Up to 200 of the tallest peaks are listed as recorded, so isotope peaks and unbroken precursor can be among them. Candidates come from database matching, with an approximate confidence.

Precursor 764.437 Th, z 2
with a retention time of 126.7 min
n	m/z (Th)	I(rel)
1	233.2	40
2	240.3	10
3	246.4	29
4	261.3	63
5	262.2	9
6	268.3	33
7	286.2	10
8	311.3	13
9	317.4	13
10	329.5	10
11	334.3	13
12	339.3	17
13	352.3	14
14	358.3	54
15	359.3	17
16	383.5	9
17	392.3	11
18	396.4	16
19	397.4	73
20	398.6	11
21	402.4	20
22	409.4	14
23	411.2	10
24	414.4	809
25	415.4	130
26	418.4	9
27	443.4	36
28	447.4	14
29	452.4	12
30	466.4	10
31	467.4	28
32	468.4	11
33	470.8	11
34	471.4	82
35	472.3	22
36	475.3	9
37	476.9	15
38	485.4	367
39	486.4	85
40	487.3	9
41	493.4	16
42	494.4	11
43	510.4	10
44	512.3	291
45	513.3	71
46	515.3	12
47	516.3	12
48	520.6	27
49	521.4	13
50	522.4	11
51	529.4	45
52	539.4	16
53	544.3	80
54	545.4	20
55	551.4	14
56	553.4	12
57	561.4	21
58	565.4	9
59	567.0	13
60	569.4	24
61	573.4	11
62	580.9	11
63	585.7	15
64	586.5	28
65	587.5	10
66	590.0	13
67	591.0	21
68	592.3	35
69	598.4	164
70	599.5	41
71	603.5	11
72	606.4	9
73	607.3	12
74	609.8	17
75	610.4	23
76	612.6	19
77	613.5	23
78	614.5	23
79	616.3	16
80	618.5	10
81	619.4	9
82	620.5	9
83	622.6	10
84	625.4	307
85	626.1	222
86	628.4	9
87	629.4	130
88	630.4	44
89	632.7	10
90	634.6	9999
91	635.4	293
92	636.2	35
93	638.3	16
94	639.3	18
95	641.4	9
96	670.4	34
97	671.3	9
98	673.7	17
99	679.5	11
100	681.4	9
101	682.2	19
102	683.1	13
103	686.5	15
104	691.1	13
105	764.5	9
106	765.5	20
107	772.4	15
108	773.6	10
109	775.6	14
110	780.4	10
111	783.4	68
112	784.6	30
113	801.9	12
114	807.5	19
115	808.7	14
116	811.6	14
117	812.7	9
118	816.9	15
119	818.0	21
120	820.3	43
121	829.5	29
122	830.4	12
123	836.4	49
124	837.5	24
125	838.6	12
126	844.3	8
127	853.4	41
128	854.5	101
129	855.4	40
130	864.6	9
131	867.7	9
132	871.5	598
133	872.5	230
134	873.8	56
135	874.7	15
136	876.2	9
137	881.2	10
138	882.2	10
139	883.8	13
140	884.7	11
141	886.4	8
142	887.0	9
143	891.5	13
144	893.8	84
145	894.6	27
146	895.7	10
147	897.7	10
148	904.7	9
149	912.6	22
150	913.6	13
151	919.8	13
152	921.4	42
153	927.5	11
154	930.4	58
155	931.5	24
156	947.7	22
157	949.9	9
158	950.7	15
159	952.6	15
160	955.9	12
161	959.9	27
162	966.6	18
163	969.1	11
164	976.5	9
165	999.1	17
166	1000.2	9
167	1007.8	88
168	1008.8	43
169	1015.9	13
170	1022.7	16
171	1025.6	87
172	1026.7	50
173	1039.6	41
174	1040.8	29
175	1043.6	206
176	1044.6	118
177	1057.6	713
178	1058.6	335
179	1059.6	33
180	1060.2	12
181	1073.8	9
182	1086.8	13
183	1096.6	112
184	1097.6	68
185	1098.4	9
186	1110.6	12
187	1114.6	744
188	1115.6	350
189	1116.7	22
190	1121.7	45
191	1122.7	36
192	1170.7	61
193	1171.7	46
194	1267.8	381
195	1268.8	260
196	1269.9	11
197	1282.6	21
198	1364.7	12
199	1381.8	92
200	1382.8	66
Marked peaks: y4 = 414.4 | y4 13C = 415.4 | y5 = 485.4 | y5 13C = 486.4 | y12-H2O(2+) = 625.4 | y12(2+) = 634.6 | y9 = 871.5 | y9 13C = 872.5 | b9 = 1043.6 | b9 13C = 1044.6 | y10 = 1057.6 | y10 13C = 1058.6 | b10 = 1114.6 | b10 13C = 1115.6 | y12 = 1267.8 | y12 13C = 1268.8
Rank 1: FLPLWDGTIAPAVK (0.90)
Modifications: none; Molecular formula: C75H114N16O18; Monoisotopic mass: 1526.8497 Da; Cleavages seen: 5 of 13; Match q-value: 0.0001; From protein: 2,3-bisphosphoglycerate-dependent phosphoglycerate mutase (gpmA, Q6MJP3); Position in protein: 159-172; Protein's organism: Bdellovibrio bacteriovorus; Observed mass: 1526.859 Da; Order not shown by the fragments: F1-L2, P3-L4, D6-I9, P11-K14

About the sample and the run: Conditions of this sample: organism: Bdellovibrio bacteriovorus; material: cells; extract: sucrose gradient top fraction (soluble cytosolic proteins); method: LTQ Orbitrap Velos, CID, 120 min stepped gradient. Cleaved with trypsin. How were the ions fragmented? By CID. Fragments were measured at unit resolution, so match them within 0.5 m/z.